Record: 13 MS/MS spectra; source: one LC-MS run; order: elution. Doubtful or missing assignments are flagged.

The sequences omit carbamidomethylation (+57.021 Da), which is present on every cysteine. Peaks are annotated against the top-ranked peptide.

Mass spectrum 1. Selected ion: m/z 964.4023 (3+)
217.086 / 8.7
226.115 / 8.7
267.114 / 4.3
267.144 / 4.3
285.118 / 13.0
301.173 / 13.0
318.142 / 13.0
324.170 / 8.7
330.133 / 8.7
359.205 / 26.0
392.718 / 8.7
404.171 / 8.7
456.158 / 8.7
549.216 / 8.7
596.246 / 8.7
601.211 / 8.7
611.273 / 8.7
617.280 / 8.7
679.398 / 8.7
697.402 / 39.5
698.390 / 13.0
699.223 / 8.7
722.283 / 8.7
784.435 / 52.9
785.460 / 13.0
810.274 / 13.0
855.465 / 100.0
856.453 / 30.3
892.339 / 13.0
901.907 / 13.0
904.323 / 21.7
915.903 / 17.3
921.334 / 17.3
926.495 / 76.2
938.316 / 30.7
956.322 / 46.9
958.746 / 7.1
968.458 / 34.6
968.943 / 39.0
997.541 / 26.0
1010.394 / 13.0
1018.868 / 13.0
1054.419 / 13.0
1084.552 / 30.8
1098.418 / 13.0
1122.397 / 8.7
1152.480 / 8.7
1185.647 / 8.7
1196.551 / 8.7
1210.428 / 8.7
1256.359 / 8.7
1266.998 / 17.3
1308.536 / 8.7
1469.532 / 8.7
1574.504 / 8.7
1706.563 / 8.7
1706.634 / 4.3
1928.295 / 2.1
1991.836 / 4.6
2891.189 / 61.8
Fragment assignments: 359.205 [y3]; 697.402 [y6]; 784.435 [y7]; 392.718 [y7++]; 855.465 [y8]; 926.495 [y9]; 997.541 [y10]; 968.458 [y19++]; 318.142 [b3]; 956.322 [b9]; 1706.563 [b16]; 679.398 [y6-H2O]; 938.316 [b9-H2O]; 1122.397 [b11-H2O]; 958.746 [p-NH3+++]; 2891.189 [p]
Suggested sequence: GPYSSDDSM[+15.9949]PSS[+79.9663]PTSNTSAAASPQISPR 0.40; GPYSSDDSM[+15.9949]PSSPTS[+79.9663]NTSAAASPQISPR 0.20; GPYSSDDSM[+15.9949]PS[+79.9663]SPTSNTSAAASPQISPR 0.10; GPYSSDDSM[+15.9949]PSSPTSNT[+79.9663]SAAASPQISPR 0.10; something else 0.20
The site of the modification is ambiguous.

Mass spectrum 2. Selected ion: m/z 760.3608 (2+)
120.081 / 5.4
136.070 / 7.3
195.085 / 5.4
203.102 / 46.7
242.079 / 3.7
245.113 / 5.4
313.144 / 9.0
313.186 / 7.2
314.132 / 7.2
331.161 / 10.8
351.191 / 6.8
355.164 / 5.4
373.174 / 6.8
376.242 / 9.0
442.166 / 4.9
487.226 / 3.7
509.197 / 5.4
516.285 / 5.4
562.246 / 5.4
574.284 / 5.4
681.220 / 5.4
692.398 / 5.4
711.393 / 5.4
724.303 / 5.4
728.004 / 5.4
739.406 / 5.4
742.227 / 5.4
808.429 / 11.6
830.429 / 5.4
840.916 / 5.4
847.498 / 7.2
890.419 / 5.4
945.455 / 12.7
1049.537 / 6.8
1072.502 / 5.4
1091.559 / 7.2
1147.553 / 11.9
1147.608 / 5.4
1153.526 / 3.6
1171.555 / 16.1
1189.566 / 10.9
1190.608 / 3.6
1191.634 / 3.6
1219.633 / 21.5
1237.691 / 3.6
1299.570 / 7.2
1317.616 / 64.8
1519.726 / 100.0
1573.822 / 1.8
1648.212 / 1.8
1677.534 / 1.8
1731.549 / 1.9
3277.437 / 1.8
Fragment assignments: 203.102 [y2]; 331.161 [y3]; 1147.553 [y10]; 574.284 [y10++]; 373.174 [b4]; 739.406 [b7]; 1189.566 [b11]; 1317.616 [b12]; 314.132 [y3-NH3]; 242.079 [b3-H2O]; 355.164 [b4-H2O]; 808.429 [b8-H3PO4]; 1072.502 [b10-H2O]; 1171.555 [b11-H2O]; 1219.633 [b12-H3PO4]
Suggested sequence: DGSLPLRS[+79.9663]PSVQPS 0.85; something else 0.15
PTMs: phosphorylation on S8
Formula: C61H103N18O25P

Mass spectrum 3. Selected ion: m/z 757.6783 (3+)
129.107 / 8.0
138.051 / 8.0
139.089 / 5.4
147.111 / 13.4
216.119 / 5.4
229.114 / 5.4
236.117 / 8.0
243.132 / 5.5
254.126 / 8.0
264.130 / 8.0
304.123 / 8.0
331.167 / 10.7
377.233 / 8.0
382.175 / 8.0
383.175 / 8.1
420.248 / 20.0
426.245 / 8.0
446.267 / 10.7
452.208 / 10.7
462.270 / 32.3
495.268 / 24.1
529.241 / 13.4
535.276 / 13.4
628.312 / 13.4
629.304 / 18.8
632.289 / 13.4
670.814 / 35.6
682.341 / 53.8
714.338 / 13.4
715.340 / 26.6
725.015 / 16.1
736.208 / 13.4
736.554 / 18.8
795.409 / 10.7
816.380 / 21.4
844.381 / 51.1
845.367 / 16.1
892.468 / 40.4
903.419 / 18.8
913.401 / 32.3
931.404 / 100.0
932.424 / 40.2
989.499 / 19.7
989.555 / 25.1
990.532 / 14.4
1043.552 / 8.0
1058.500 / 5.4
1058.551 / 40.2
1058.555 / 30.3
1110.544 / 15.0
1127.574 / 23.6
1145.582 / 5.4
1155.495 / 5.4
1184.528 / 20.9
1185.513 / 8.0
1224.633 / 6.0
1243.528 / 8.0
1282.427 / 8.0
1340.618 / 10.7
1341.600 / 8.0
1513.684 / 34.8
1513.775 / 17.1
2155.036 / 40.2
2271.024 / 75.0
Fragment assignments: 147.111 [y1]; 420.248 [y4]; 535.276 [y5]; 682.341 [y6]; 795.409 [y7]; 892.468 [y8]; 495.268 [y9++]; 1340.618 [y12]; 670.814 [y12++]; 714.338 [y13++]; 529.241 [b4]; 628.312 [b5]; 715.340 [b6]; 844.381 [b7]; 931.404 [b8]; 1058.551 [y10-H3PO4]; 1145.582 [y11-H3PO4]; 254.126 [b2-NH3]; 913.401 [b8-H2O]; 1184.528 [b11-H3PO4]; 903.419 [a8]; 725.015 [p-H3PO4+++]; 2271.024 [p]
Suggested sequence: NREEVSESPSS[+79.9663]PPIFDSSVK 0.80; NREEVSESPS[+79.9663]SPPIFDSSVK 0.15
The site of the modification is ambiguous.

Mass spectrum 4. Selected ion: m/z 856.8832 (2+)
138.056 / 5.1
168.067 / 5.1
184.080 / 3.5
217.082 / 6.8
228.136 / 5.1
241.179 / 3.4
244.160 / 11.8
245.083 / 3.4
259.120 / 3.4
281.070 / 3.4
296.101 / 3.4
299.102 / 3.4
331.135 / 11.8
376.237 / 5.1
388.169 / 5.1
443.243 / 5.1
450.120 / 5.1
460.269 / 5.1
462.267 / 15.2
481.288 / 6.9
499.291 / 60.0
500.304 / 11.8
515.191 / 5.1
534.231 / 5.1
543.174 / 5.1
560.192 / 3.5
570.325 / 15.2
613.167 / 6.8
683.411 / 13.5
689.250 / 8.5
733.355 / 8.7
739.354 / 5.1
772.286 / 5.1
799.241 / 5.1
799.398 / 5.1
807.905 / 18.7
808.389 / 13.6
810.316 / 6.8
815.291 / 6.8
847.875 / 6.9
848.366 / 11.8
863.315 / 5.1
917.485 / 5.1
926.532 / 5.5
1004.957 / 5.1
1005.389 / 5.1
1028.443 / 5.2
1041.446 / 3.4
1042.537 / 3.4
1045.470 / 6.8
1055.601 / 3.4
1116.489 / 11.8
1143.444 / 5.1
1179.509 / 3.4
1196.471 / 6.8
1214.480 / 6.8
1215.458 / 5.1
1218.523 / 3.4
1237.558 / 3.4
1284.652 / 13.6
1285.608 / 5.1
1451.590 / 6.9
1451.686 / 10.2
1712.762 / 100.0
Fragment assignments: 499.291 [y5]; 570.325 [y6]; 683.411 [y7]; 926.532 [y10]; 1284.652 [y14]; 1143.444 [b11]; 1214.480 [b12]; 388.169 [b4-H3PO4]; 689.250 [b7-H3PO4]; 1045.470 [b11-H3PO4]; 1196.471 [b12-H2O]; 1451.590 [b15-H2O]; 807.905 [p-H3PO4++]; 847.875 [p-H2O++]; 848.366 [p-NH3++]; 1712.762 [p]
Suggested sequence: NFS[+79.9663]GGDEGSVLAPGTPK 0.90
PTMs: phosphorylation on S3
Formula: C70H110N19O29P

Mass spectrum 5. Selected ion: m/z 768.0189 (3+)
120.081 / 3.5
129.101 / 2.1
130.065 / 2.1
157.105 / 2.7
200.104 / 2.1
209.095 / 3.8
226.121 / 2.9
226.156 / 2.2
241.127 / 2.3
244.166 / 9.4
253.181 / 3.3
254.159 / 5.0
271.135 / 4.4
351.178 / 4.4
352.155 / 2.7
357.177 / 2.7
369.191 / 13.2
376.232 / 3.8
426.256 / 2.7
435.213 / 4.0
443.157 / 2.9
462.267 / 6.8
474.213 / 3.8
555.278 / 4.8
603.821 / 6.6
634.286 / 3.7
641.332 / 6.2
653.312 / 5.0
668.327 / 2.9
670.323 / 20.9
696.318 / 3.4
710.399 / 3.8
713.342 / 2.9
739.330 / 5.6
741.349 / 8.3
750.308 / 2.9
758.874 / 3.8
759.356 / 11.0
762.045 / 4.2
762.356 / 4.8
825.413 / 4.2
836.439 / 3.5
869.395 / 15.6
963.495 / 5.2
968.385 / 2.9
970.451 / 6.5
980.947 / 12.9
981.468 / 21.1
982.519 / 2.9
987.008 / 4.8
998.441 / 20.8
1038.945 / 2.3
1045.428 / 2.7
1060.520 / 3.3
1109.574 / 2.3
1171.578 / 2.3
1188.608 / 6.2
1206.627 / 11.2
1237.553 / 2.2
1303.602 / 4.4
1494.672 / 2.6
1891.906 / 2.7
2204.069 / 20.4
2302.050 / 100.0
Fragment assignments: 244.166 [y2]; 254.159 [b2]; 369.191 [b3]; 555.278 [b4]; 741.349 [b5]; 869.395 [b6]; 435.213 [b6++]; 998.441 [b7]; 1494.672 [b12]; 1891.906 [b16]; 129.101 [y1-H2O]; 226.156 [y2-H2O]; 710.399 [y7-H3PO4]; 825.413 [y8-H3PO4]; 1109.574 [y11-H3PO4]; 1206.627 [y12-H3PO4]; 603.821 [y12-H3PO4++]; 668.327 [y13-H3PO4++]; 351.178 [b3-H2O]; 352.155 [b3-NH3]; 739.330 [b12-NH3++]; 980.947 [b17-H3PO4++]; 970.451 [a7]; 762.356 [p-NH3+++]; 2302.050 [p]
Suggested sequence: RPDWWQEPQGVDRPSGS[+79.9663]PK 0.90; RPDWWQEPQGVDRPS[+79.9663]GSPK 0.10
The site of the modification is ambiguous.
PTMs: phosphorylation on S17
Formula: C98H145N30O33P

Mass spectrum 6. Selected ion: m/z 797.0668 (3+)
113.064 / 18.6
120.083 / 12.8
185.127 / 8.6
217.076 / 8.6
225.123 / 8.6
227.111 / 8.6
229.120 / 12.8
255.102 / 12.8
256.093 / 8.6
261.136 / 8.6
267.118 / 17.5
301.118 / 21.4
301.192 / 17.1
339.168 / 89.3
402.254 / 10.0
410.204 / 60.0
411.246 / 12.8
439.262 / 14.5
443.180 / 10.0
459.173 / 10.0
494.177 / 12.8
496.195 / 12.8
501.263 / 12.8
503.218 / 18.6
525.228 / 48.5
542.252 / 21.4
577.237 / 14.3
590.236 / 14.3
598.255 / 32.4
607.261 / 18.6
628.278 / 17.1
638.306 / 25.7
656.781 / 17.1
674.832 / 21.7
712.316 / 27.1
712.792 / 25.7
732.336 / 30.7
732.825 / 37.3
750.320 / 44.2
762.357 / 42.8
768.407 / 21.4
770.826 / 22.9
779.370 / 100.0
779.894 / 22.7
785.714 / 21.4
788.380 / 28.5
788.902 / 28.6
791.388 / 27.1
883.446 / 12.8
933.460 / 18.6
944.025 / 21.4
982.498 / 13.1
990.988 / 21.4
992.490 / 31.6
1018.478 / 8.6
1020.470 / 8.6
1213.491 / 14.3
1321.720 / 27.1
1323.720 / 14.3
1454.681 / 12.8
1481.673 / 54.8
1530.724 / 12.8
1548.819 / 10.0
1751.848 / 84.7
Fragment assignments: 542.252 [y4]; 883.446 [y7]; 1321.720 [y11]; 768.407 [y13++]; 1751.848 [y15]; 225.123 [b2]; 339.168 [b3]; 410.204 [b4]; 525.228 [b5]; 638.306 [b6]; 791.388 [p-NH3+++]
Suggested sequence: [-17.0265]-QLNADISEVDPEIVDIIEHEK 0.90
PTMs: cyclisation to pyroglutamate on the N-terminus
Formula: C104H165N25O39

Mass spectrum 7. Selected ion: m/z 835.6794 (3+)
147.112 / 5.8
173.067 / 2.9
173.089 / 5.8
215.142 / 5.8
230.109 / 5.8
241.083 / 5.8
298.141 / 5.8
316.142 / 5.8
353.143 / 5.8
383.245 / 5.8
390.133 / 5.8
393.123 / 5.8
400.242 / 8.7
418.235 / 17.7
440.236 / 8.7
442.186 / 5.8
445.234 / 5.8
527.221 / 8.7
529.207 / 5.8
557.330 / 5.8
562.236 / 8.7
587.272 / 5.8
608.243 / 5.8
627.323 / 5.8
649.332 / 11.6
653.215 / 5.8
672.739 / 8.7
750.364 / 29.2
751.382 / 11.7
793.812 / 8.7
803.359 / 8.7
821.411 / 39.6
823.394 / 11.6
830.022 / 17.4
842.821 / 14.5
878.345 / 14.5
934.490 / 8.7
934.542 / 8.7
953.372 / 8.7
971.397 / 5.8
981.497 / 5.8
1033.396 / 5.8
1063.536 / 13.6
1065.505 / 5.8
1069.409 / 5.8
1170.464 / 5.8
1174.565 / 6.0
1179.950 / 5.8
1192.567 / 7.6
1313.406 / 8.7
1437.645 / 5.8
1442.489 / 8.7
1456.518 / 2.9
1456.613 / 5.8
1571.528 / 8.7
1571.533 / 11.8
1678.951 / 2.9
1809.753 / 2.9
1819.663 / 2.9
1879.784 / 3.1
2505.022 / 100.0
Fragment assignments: 147.112 [y1]; 649.332 [y5]; 750.364 [y6]; 821.411 [y7]; 934.490 [y8]; 1063.536 [y9]; 1192.567 [y10]; 1442.489 [b12]; 1571.533 [b13]; 842.821 [b14++]; 878.345 [b15++]; 1179.950 [b20++]; 1174.565 [y10-H2O]; 383.245 [b4-H3PO4]; 971.397 [b9-H3PO4]; 608.243 [b11-H3PO4++]; 793.812 [b14-H3PO4++]; 2505.022 [p]; 390.133 [int. MEE]
Suggested sequence: KKGS[+79.9663]DEDNDDEEELATMEELK 0.90
PTMs: phosphorylation on S4
Formula: C97H158N25O48PS

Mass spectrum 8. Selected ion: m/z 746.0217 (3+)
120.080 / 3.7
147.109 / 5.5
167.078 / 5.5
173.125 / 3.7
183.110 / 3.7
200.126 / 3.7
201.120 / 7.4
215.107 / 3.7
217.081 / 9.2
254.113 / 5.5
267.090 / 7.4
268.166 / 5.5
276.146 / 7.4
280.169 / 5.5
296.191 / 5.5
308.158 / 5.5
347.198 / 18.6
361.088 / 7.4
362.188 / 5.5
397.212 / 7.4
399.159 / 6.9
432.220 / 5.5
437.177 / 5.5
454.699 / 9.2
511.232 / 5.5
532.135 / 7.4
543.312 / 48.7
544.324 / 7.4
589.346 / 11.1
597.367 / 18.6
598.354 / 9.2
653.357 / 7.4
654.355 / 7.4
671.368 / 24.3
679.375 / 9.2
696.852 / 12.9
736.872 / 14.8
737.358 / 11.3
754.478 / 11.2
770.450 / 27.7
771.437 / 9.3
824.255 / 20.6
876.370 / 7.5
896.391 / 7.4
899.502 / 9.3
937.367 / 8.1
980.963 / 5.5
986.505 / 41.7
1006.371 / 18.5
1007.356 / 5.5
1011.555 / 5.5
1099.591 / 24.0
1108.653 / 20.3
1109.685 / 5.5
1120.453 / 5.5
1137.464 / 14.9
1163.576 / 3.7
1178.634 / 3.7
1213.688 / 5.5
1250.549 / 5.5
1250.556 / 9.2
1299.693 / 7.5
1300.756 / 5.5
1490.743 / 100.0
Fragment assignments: 347.198 [y3]; 543.312 [y5]; 671.368 [y6]; 770.450 [y7]; 986.505 [y9]; 1099.591 [y10]; 1299.693 [y12]; 399.159 [b4]; 824.255 [b8]; 1137.464 [b11]; 1250.549 [b12]; 980.963 [b19++]; 653.357 [y6-H2O]; 654.355 [y6-NH3]; 1006.371 [b10-H2O]; 1007.356 [b10-NH3]; 1120.453 [b11-NH3]; 268.166 [int. PVA]
Suggested sequence: SHSSS[+79.9663]SGNISLLSEVQPVAEK 0.35; S[+79.9663]HSSSSGNISLLSEVQPVAEK 0.30; SHSSSS[+79.9663]GNISLLSEVQPVAEK 0.25
The site of the modification is ambiguous.

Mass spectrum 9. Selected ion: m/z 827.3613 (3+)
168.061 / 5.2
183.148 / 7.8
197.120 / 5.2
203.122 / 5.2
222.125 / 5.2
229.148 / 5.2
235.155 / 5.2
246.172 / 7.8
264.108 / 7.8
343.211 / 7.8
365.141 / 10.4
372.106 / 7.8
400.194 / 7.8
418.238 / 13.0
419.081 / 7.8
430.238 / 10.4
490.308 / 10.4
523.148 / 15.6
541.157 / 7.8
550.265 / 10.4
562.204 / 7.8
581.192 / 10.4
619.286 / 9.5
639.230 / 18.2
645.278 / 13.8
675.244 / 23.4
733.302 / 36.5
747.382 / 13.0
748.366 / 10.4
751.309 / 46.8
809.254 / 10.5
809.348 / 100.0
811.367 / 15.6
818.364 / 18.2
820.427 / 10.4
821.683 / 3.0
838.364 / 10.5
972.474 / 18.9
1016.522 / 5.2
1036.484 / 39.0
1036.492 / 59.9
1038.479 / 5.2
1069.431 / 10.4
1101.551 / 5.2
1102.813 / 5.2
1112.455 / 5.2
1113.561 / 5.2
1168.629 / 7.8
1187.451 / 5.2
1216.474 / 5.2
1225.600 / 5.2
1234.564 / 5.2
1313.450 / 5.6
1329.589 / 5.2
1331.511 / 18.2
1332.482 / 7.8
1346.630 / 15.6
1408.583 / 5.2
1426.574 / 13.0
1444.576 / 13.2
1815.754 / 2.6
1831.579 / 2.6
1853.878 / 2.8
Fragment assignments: 343.211 [y3]; 430.238 [y4]; 811.367 [y7]; 1036.484 [y9]; 1216.474 [b11]; 1331.511 [b12]; 1444.576 [b13]; 645.278 [b6-H3PO4]; 1069.431 [b10-H2O]; 1346.630 [b13-H3PO4]; 1426.574 [b13-H2O]; 1815.754 [b16-NH3]; 821.683 [p-NH3+++]
Suggested sequence: S[+79.9663]PDTVYLSGSEDLPQYM[+15.9949]ASPAR 0.80; something else 0.20

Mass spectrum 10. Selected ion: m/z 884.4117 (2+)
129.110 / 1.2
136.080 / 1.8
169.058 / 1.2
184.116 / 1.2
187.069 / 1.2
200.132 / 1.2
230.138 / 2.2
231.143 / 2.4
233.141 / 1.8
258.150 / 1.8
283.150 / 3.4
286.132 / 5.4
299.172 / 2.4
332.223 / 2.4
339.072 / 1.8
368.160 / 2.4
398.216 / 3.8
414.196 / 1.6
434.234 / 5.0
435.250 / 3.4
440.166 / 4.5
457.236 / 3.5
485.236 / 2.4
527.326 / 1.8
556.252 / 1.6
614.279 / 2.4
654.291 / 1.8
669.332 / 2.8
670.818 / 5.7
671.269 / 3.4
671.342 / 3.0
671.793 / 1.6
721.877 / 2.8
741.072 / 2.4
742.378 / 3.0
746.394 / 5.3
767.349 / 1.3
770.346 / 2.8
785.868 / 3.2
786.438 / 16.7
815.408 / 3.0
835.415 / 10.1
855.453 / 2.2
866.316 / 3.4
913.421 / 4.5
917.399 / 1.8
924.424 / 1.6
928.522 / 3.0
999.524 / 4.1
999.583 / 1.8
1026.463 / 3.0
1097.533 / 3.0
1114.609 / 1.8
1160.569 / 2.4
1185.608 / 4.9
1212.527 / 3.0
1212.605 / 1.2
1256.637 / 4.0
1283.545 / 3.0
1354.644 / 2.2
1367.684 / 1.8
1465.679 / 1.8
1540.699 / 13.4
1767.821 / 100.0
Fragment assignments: 332.223 [y3]; 746.394 [y7]; 1026.463 [y9]; 1097.533 [y10]; 1212.527 [y11]; 1354.644 [y13]; 187.069 [b2]; 286.132 [b3]; 414.196 [b4]; 485.236 [b5]; 815.408 [y8-H3PO4]; 928.522 [y9-H3PO4]; 999.524 [y10-H3PO4]; 1185.608 [y12-H3PO4]; 1256.637 [y13-H3PO4]; 1465.679 [y14-NH3]; 742.378 [y15-H3PO4++]; 169.058 [b2-H2O]; 924.424 [b10-H3PO4]; 457.236 [a5]; 835.415 [p-H3PO4++]
Suggested sequence: DAVQAADAIS[+79.9663]PSTEGKK 0.98
PTMs: phosphorylation on S10
Formula: C70H119N20O31P

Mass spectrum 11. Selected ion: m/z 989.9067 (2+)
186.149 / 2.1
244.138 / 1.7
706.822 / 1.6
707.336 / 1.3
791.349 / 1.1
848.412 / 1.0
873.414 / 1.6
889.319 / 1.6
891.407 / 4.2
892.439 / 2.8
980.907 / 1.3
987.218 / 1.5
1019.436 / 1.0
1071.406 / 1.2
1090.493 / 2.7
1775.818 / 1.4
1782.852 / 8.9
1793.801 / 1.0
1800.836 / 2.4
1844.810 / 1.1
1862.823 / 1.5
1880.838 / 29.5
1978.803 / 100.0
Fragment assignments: 889.319 [y7]; 244.138 [b2]; 891.407 [b9]; 1019.436 [b10]; 1090.493 [b11]; 1793.801 [b17]; 791.349 [y7-H3PO4]; 1071.406 [y9-NH3]; 1775.818 [b17-H2O]; 848.412 [b17-H3PO4++]; 980.907 [p-H2O++]; 1978.803 [p]
Suggested sequence: SRPSGGFSDQAPRS[+79.9663]PVSS[+79.9663] 0.70; SRPSGGFSDQAPRSPVS[+79.9663]S[+79.9663] 0.10; SRPSGGFSDQAPRS[+79.9663]PVS[+79.9663]S 0.05
The site of the modification is ambiguous.

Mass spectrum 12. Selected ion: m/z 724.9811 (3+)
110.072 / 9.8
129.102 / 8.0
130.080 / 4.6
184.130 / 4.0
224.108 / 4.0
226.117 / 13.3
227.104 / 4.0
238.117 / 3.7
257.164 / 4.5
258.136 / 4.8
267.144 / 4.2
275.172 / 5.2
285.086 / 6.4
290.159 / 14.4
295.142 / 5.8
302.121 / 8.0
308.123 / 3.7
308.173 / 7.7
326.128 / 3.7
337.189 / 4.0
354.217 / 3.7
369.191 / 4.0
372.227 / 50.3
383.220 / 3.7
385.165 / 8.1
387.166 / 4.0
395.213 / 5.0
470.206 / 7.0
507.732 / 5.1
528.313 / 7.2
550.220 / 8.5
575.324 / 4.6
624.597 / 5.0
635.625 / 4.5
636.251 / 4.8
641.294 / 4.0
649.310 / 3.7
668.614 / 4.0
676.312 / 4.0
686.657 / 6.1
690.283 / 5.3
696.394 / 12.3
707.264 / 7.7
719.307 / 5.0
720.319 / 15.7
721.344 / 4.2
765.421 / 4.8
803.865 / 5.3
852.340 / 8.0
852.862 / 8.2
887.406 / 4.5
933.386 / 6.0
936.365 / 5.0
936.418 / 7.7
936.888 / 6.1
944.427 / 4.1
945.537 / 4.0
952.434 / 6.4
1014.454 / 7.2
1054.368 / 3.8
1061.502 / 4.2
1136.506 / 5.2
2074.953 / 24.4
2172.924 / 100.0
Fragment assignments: 275.172 [y2]; 372.227 [y3]; 528.313 [y5]; 696.394 [y7]; 1061.502 [y10]; 933.386 [y18++]; 308.173 [b3]; 720.319 [b7]; 129.102 [y1-H2O]; 765.421 [y8-H3PO4]; 383.220 [y8-H3PO4++]; 852.340 [y16-H2O++]; 852.862 [y16-NH3++]; 290.159 [b3-H2O]; 1014.454 [b11-H3PO4]; 507.732 [b11-H3PO4++]; 690.283 [b14-H3PO4++]; 719.307 [p-NH3+++]; 2172.924 [p]; 226.117 [int. PAG]; 326.128 [int. GMH]; 110.072 [imm(H)]
Suggested sequence: GLHSGMHPGS[+79.9663]APTS[+79.9663]PAGVPQK 0.90
PTMs: phosphorylation on S10 and phosphorylation on S14
Formula: C86H139N27O33P2S

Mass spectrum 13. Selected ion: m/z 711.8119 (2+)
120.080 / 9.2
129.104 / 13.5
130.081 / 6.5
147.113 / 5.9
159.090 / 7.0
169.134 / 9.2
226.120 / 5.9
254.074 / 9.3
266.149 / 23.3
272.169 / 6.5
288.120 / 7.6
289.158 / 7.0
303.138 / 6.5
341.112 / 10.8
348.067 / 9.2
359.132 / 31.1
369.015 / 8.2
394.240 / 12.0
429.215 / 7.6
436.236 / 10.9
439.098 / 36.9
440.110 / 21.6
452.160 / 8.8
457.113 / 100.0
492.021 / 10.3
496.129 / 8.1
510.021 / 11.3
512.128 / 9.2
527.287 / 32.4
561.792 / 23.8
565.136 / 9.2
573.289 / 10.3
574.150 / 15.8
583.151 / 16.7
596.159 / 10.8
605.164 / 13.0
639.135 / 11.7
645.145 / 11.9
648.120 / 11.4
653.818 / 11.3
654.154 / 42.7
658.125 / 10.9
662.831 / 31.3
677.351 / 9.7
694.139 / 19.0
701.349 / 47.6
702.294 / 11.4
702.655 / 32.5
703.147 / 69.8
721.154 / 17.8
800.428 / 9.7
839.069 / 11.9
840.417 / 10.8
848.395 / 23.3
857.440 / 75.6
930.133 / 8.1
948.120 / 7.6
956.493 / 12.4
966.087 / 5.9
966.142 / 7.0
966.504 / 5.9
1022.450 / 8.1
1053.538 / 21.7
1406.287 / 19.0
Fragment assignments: 289.158 [y2]; 436.236 [y3]; 573.289 [y4]; 701.349 [y6]; 800.428 [y7]; 857.440 [y8]; 429.215 [y8++]; 956.493 [y9]; 1053.538 [y10]; 527.287 [y10++]; 840.417 [y8-NH3]; 561.792 [y11-H3PO4++]; 662.831 [p-H3PO4++]; 120.080 [imm(F)]
Suggested sequence: DSS[+79.9663]PVGVGAHFNR 0.90; DS[+79.9663]SPVGVGAHFNR 0.10
The site of the modification is ambiguous.
PTMs: phosphorylation on S3
Formula: C57H88N19O22P

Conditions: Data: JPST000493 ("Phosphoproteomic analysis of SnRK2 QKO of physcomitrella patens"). Experimental condition: organism: Physcomitrella patens. The peptides result from digestion with trypsin. MS instrument: TripleTOF 5600.